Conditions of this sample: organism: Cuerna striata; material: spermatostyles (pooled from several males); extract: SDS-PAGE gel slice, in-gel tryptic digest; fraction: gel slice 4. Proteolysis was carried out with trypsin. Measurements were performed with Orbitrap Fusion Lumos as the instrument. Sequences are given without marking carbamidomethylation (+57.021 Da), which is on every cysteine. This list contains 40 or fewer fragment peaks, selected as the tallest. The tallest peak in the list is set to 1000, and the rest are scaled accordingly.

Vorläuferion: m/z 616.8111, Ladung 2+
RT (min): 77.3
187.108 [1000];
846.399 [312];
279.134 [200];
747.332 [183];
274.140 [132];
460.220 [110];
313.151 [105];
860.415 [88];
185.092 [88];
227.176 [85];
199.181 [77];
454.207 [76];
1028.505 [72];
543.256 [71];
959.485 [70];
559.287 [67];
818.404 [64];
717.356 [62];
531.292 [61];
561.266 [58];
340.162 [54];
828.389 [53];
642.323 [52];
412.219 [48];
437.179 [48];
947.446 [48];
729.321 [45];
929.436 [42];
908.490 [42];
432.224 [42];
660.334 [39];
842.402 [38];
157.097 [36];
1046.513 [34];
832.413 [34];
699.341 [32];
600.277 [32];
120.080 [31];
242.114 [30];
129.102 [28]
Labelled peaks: 120.080 immonium F, 157.097 internal PS-CO, 185.092 internal PS, 187.108 y2, 242.114 internal PSG, 274.140 y3, 313.151 internal PSGA, 412.219 b5, 460.220 internal PSGAF, 531.292 a6, 559.287 b6, 561.266 internal PSGAFT, 642.323 b7-H2O, 660.334 b7, 699.341 b8-H2O, 717.356 b8, 818.404 a9, 828.389 b9-H2O, 846.399 b9, 959.485 b10, 1028.505 b11-H2O, 1046.513 b11
First choice: VPSGAFTGEISPA
Confidence in the match: near certain
Mass error: -0.7 ppm
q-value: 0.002
Protein match: Triosephosphate isomerase (g.35302, A0A1B6FCS1)
Position in protein: 68-80